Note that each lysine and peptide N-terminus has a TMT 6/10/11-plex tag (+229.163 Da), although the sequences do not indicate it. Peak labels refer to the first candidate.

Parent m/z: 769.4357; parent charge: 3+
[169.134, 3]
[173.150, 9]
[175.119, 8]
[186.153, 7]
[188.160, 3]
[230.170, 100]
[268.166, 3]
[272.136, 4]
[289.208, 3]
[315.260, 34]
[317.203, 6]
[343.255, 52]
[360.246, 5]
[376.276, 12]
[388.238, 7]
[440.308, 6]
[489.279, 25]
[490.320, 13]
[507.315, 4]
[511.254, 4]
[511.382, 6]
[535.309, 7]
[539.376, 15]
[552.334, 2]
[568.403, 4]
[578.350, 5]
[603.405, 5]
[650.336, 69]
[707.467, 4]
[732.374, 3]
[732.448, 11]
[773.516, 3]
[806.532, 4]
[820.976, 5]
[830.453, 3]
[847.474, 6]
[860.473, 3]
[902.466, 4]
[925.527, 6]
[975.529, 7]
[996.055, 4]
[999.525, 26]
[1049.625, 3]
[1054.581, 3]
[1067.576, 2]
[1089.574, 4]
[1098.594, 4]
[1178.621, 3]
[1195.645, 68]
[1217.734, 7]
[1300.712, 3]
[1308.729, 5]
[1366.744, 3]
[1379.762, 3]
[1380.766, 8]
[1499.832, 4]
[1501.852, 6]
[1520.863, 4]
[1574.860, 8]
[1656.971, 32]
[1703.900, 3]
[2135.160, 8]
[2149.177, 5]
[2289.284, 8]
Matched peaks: 230.170 = whole tag; 289.208 = a1; 317.203 = b1; 360.246 = a2; 376.276 = y1; 388.238 = b2; 490.320 = y2; 507.315 = a3; 535.309 = b3; 568.403 = PLK internal; 603.405 = y3; 650.336 = b4; 732.448 = y4; 830.453 = y5-NH3; 847.474 = y5; 860.473 = b6; 925.527 = PLKNQD internal; 975.529 = y6; 1089.574 = y7; 1217.734 = b7; 1574.860 = b10; 1656.971 = y10; 1703.900 = b11
Likeliest peptide: SAFDPLKNQDEINK
Estimated confidence: high
Competing matches: none found
Precursor mass error: -1.5 ppm
Backbone bonds with an ion: 12 of 13
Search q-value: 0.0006
Observed mass: 2305.285 Da
Peptide ends: one end was not made by the enzyme
Stretches of unproven order: P5-L6

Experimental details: Organism: Canis lupus familiaris. Sample conditions: strain: MDCK-II. Cleaved with trypsin. The instrument in this experiment was Orbitrap Fusion Lumos.